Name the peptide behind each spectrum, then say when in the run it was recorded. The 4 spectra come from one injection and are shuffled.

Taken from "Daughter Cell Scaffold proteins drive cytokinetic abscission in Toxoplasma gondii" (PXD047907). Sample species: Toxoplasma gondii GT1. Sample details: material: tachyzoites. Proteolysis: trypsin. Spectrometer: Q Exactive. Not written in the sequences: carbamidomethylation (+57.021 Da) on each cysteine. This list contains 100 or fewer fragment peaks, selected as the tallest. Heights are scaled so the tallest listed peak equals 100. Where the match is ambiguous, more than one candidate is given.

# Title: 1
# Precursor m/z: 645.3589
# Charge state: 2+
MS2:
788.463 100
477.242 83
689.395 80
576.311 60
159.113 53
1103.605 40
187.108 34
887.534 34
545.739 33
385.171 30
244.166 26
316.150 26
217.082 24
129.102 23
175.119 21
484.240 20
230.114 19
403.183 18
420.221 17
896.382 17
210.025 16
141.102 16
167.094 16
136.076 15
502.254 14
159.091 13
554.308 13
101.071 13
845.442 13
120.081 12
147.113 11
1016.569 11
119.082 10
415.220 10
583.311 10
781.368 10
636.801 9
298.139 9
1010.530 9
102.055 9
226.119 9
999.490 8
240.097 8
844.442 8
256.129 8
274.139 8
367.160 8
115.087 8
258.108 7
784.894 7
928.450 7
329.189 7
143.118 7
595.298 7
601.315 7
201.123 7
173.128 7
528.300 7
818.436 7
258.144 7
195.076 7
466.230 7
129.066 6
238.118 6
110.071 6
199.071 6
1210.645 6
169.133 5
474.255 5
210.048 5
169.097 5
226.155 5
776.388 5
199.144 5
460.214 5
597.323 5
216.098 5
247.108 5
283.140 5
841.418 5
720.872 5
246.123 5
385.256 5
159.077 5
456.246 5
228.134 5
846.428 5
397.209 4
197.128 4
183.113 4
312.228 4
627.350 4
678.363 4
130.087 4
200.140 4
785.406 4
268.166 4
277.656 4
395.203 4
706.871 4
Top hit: SVSEVVLVGGSTR, secure
Labelled peaks: 102.06 -> Imm-E, 159.11 -> a(2), 169.10 -> b(2)-H2O, 175.12 -> y(1), 187.11 -> b(2), 199.07 -> internal-SE-H2O, 199.14 -> internal-VV, 217.08 -> internal-SE, 256.13 -> b(3)-H2O, 274.14 -> b(3), 298.14 -> internal-VSE-H2O, 312.23 -> internal-VVL, 316.15 -> internal-VSE, 385.17 -> b(4)-H2O, 403.18 -> b(4), 415.22 -> internal-VSEV, 420.22 -> y(4), 460.21 -> y(5)-NH3, 474.26 -> a(5), 477.24 -> y(5), 484.24 -> b(5)-H2O, 502.25 -> b(5), 576.31 -> y(6), 583.31 -> b(6)-H2O, 601.32 -> b(6), 689.40 -> y(7), 788.46 -> y(8), 887.53 -> y(9), 1016.57 -> y(10), 1103.61 -> y(11)
Elution time: 30.9 minutes

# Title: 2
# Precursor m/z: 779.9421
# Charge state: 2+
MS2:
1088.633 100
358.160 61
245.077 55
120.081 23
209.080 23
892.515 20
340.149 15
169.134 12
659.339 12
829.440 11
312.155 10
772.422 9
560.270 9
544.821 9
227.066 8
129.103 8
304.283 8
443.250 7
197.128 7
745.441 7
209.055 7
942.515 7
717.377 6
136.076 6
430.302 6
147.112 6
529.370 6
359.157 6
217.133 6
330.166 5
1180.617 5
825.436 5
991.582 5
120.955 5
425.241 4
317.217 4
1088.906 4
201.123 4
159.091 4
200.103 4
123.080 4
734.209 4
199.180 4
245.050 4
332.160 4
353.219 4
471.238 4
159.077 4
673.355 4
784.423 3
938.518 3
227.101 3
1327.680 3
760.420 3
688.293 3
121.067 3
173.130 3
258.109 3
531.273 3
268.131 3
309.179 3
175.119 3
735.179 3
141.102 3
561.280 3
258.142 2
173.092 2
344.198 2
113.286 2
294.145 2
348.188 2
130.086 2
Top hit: EDLIPVFSEVLGIK, secure
Labelled peaks: 120.08 -> Imm-F, 129.10 -> y(1)-H2O, 130.09 -> y(1)-NH3, 147.11 -> y(1), 169.13 -> internal-PV-CO, 197.13 -> internal-PV, 227.07 -> b(2)-H2O, 245.08 -> b(2), 317.22 -> y(3), 330.17 -> a(3), 340.15 -> b(3)-H2O, 344.20 -> internal-PVF, 358.16 -> b(3), 430.30 -> y(4), 529.37 -> y(5), 544.82 -> y(10)++, 560.27 -> internal-PVFSE, 659.34 -> internal-PVFSEV, 745.44 -> y(7), 892.52 -> y(8), 991.58 -> y(9), 1088.63 -> y(10)
Elution time: 60.1 minutes

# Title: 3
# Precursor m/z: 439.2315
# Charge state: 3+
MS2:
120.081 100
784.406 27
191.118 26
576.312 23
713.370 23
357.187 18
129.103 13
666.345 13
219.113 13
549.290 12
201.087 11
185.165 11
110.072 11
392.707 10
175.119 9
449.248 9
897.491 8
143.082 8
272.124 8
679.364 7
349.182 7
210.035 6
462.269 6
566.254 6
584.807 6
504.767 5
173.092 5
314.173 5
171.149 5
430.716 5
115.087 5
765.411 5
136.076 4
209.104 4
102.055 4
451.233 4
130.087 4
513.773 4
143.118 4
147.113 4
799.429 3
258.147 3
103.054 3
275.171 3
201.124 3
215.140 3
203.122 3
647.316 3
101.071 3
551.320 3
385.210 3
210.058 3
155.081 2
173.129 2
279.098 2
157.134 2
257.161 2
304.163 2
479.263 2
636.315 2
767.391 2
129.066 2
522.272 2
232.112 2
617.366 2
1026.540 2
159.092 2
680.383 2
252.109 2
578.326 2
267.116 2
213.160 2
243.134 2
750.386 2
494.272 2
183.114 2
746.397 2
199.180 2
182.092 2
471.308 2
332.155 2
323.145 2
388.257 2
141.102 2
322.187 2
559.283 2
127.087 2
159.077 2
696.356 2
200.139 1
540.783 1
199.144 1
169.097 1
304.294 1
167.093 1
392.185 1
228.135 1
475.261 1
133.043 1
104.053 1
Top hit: FAAEIAHNISSR, secure
Labelled peaks: 102.06 -> Imm-E, 110.07 -> Imm-H, 115.09 -> internal-AA-CO, 120.08 -> Imm-F, 143.08 -> internal-AA, 173.09 -> internal-AE-CO, 173.13 -> internal-IS-CO, 175.12 -> y(1), 183.11 -> internal-IS-H2O, 191.12 -> a(2), 200.14 -> internal-NI-CO, 201.09 -> internal-AE, 201.12 -> internal-IS, 209.10 -> internal-AH, 215.14 -> internal-EI-CO, 219.11 -> b(2), 228.14 -> internal-NI, 243.13 -> internal-EI, 252.11 -> internal-HN, 272.12 -> internal-AAE, 314.17 -> internal-AEI, 322.19 -> internal-IAH, 323.15 -> internal-AHN, 332.16 -> y(3)-NH3, 349.18 -> y(3), 357.19 -> y(6)++, 385.21 -> internal-AAEI, 392.71 -> y(7)++, 449.25 -> y(8)++, 451.23 -> internal-EIAH, 462.27 -> y(4), 504.77 -> y(9)-H2O++, 513.77 -> y(9)++, 540.78 -> y(10)-NH3++, 549.29 -> y(10)++, 559.28 -> y(5)-NH3, 576.31 -> y(5), 584.81 -> y(11)++, 713.37 -> y(6), 784.41 -> y(7), 897.49 -> y(8), 1026.54 -> y(9)
Elution time: 25.4 minutes

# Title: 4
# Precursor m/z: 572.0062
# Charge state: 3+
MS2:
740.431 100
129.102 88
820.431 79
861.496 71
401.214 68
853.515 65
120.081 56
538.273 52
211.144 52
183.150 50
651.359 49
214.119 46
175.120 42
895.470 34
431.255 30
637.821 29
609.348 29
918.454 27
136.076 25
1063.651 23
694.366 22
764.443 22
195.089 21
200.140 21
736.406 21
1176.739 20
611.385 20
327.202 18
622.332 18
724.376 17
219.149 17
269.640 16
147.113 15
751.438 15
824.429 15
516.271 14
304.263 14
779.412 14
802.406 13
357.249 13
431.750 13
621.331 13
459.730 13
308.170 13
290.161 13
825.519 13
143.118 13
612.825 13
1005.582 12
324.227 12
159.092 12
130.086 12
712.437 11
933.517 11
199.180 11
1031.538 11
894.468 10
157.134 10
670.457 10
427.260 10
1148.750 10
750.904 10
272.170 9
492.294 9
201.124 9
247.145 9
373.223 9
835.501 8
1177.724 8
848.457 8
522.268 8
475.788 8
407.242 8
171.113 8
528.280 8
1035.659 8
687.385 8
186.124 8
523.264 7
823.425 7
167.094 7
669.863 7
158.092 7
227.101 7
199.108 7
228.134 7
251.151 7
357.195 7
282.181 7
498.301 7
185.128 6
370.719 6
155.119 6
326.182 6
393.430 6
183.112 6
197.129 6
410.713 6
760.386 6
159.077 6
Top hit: LREVLELPLLHPER, secure
Labelled peaks: 158.09 -> y(1)-NH3, 175.12 -> y(1), 269.64 -> y(4)++, 324.23 -> internal-LPL, 326.18 -> y(5)++, 370.72 -> b(6)++, 401.21 -> y(3), 427.26 -> b(7)++, 431.26 -> y(7)++, 475.79 -> b(8)++, 498.30 -> b(4), 538.27 -> y(4), 611.39 -> b(5), 651.36 -> y(5), 687.39 -> internal-PLLHPE, 712.44 -> a(6), 740.43 -> b(6), 764.44 -> y(6), 825.52 -> a(7), 835.50 -> b(7)-H2O, 853.52 -> b(7), 861.50 -> y(7), 1035.66 -> a(9), 1063.65 -> b(9), 1176.74 -> b(10)
Elution time: 38.2 minutes